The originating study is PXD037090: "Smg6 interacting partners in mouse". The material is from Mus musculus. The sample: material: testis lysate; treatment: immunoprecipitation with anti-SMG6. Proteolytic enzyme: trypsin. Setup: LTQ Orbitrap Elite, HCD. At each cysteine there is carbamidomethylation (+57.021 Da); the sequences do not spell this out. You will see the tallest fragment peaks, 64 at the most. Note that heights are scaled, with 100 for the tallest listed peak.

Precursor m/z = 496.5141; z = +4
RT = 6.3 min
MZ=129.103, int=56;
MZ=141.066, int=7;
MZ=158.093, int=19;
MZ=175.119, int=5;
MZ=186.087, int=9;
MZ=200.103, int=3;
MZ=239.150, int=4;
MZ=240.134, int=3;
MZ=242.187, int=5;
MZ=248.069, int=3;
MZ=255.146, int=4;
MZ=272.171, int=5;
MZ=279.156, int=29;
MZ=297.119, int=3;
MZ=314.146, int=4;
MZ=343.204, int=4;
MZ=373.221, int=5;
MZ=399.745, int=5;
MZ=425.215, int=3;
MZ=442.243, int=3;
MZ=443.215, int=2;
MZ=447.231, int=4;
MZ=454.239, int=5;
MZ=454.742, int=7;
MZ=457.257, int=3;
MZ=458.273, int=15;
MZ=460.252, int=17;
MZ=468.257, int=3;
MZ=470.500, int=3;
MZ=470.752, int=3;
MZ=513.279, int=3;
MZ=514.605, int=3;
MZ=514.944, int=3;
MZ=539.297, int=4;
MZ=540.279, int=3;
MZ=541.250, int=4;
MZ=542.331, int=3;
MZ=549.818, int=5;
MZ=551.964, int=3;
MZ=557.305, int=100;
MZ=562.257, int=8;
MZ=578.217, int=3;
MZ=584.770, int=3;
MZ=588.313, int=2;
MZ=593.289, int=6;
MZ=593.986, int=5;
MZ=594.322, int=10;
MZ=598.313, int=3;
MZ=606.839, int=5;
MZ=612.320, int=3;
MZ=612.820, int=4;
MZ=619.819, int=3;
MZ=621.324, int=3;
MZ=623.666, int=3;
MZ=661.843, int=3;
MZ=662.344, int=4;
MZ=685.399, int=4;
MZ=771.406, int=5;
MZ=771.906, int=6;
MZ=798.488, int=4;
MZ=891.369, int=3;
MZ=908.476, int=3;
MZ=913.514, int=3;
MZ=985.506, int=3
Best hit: NAQKSNQNGKDLKPSTPR (0.99)
PTMs: none; Molecular formula: C81H139N29O29; Precursor error: -1.0 ppm; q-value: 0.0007; From protein: Nucleophosmin (Npm1, Q61937); Protein positions: 202-219; Species: Mus musculus; Neutral mass: 1982.027 Da
Fragment ions:
a2	158.093
y1	175.119
b2	186.087
int(AQ)	200.103
int(LK)	242.187
y2-17	255.146
y2	272.171
y5^2+	279.156
b3-17	297.119
b3	314.146
y6^2+	343.204
y3	373.221
y7^2+	399.745
b4-17	425.215
b4	442.243
b8^2+	443.215
y8^2+	457.257
y4	460.252
y14^3+	514.605
y14^3+ iso1	514.944
y5-18	539.297
y5-17	540.279
y10^2+	549.818
y5	557.305
b11-17^2+	584.770
b11^2+	593.289
y11^2+	606.839
y17^3+	623.666
y6	685.399
y14^2+	771.406
y14^2+ iso1	771.906
y7	798.488
y8	913.514